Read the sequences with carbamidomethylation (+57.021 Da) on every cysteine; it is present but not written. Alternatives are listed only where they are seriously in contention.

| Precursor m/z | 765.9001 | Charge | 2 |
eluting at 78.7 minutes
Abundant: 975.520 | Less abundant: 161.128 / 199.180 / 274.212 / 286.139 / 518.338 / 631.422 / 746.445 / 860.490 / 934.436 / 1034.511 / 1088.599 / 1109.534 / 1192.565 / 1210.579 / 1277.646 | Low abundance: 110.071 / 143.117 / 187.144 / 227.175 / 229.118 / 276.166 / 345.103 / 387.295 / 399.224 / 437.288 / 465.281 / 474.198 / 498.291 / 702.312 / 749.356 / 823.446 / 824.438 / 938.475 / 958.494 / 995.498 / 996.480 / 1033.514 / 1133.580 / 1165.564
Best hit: GLDLVVNAMNIDTR - highly likely, 90%
Calculated mass: 1529.7872 Da
Mass error: -1.0 ppm
Explained intensity: 12%
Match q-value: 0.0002
Taxon: Drosophila melanogaster
Measured neutral mass: 1529.786 Da
Order taken from the database: G1-D3, N7-A8, M9-D12, T13-R14
Peak identities:
276.166	y2
749.356	y6
934.436	y8
1033.514	y9
286.139	b3
399.224	b4
498.291	b5
143.117	a2

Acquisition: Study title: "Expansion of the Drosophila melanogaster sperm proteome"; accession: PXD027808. Species of origin: Drosophila melanogaster. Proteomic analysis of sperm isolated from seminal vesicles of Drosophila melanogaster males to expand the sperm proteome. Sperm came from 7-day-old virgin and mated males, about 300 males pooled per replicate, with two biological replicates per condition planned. Sample details: strain: w1118; material: sperm from seminal vesicles; time: 7 days old; medium: cornmeal medium. Cleavage enzyme: trypsin. The experiment used Q Exactive as its mass spectrometer.